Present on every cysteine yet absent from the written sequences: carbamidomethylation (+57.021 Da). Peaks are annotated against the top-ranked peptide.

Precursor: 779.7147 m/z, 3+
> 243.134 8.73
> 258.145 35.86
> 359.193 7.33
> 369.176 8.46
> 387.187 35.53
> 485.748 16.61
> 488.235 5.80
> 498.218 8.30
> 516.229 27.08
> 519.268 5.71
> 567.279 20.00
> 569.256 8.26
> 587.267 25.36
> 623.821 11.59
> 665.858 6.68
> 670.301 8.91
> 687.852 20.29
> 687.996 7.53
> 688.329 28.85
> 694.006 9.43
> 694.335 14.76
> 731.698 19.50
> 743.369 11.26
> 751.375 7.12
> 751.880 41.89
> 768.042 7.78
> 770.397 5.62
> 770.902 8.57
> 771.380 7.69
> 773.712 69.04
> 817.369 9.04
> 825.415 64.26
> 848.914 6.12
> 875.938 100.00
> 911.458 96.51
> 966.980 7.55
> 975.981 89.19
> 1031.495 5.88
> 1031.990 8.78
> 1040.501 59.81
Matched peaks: 519.27 (y4), 485.75 (y8++), 567.28 (y9++), 623.82 (y10++), 687.85 (y11++), 751.88 (y12++), 825.42 (y13++), 875.94 (y14++), 911.46 (y15++), 975.98 (y16++), 1040.50 (y17++), 694.01 (y17+++), 731.70 (y18+++), 258.15 (b3), 387.19 (b4), 516.23 (b5), 587.27 (b6), 743.37 (y12-NH3++), 966.98 (y16-H2O++), 1031.50 (y17-H2O++), 1031.99 (y17-NH3++), 369.18 (b4-H2O), 498.22 (b5-H2O), 569.26 (b6-H2O), 670.30 (b7-H2O), 817.37 (b8-H2O), 359.19 (a4), 488.24 (a5), 773.71 (p-H2O+++), 243.13 (int. LE), 694.34 (y17+++ isotope)
Call: SGLEEATFQQIYSQHVALCR
Reliability: 0.99
Calculated mass: 2336.1219 Da
Precursor error: +0.1 ppm
Explained intensity: 91%
Cleavages seen: 12 of 19
Measured neutral mass: 2336.122 Da
Residues the ladder does not order: S1-G2, S13-V16, A17-R20

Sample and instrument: Fragmented by HCD. The peptides are synthetic standards.